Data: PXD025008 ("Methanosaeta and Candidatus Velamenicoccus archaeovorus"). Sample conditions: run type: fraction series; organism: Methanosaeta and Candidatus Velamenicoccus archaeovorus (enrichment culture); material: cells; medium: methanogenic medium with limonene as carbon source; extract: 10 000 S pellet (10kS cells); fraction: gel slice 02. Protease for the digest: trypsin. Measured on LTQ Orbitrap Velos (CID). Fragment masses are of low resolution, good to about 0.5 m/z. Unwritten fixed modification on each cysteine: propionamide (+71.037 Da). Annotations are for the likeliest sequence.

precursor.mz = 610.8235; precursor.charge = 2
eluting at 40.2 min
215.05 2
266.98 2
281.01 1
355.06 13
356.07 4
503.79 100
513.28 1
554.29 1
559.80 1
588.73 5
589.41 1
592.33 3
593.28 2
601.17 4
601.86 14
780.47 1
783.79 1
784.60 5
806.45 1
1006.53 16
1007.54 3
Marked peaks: y8^2 = 503.79, y8 = 1006.53, precursor-H2O^2 = 601.86, y8+i = 1007.54
Top candidate: LTPEEYEIVK - high, 90%
PTMs: none | Molecular formula: C56H89N11O19 | Intensity explained: 73% | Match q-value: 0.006 | Observed mass: 1219.632 Da | Order taken from the database: L1-T2, P3-K10